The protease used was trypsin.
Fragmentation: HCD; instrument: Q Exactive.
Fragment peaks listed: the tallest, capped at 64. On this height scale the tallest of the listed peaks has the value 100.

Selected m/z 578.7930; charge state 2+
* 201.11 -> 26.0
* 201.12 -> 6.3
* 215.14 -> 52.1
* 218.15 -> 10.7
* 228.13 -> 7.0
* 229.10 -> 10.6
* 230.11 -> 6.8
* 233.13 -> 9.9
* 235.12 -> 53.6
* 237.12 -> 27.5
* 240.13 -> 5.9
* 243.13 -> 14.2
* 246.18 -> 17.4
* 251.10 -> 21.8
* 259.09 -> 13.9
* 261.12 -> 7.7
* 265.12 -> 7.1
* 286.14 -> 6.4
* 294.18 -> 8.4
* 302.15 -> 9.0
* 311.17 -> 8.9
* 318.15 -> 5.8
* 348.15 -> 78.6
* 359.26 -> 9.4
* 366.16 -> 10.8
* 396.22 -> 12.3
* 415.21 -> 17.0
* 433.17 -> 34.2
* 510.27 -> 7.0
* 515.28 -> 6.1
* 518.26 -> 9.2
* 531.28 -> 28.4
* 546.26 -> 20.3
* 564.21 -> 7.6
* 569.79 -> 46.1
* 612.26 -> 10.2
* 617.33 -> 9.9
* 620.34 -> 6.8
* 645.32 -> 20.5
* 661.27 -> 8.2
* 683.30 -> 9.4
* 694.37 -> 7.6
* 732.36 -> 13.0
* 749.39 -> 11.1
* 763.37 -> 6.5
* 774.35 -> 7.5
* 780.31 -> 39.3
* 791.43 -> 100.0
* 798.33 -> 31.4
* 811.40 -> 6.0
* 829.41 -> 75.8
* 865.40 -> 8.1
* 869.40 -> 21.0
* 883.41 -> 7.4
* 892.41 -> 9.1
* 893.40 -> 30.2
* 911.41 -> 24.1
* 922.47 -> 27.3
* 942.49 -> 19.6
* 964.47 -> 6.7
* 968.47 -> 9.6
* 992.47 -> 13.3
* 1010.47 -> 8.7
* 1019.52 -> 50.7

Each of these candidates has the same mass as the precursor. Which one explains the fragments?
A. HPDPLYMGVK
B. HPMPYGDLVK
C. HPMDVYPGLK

Answer: B

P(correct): 0.99
Interpreted peaks: 201.11 PM-CO internal; 229.10 PM internal; 233.13 PY-CO internal; 235.12 b2+; 246.18 y2+; 261.12 PY internal; 318.15 PYG internal; 348.15 b3-H2O+; 359.26 y3+; 366.16 b3+; 396.22 y7++; 433.17 PYGD internal; 510.27 y9++; 546.26 PYGDL internal; 569.79 precursor-H2O++; 645.32 PYGDLV internal; 661.27 PMPYGD internal; 683.30 b6+; 694.37 y6+; 780.31 b7-H2O+; 791.43 y7+; 798.33 b7+; 883.41 a8+; 893.40 b8-H2O+; 911.41 b8+; 922.47 y8+; 992.47 b9-H2O+; 1010.47 b9+; 1019.52 y9+